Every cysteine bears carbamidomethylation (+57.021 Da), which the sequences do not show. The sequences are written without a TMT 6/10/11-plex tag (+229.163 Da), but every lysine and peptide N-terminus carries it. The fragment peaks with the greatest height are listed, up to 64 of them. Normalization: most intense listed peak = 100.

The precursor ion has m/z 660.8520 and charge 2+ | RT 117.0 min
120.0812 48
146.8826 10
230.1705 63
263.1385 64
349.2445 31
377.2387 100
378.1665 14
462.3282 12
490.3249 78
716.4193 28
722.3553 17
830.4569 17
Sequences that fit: {"FLIGPDGEPF": "low, 60%"}
Observed mass: 1319.689 Da
Matched peaks: 120.0812 -> imm. F; 230.1705 -> whole tag; 263.1385 -> y2; 349.2445 -> a1; 377.2387 -> b1; 462.3282 -> a2; 490.3249 -> b2

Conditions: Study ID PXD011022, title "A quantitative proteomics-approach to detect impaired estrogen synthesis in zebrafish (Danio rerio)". The specimen is from Danio rerio. Sample conditions: material: liver; time: 21 days exposure. The digesting enzyme was trypsin. Acquisition instrument: Q Exactive.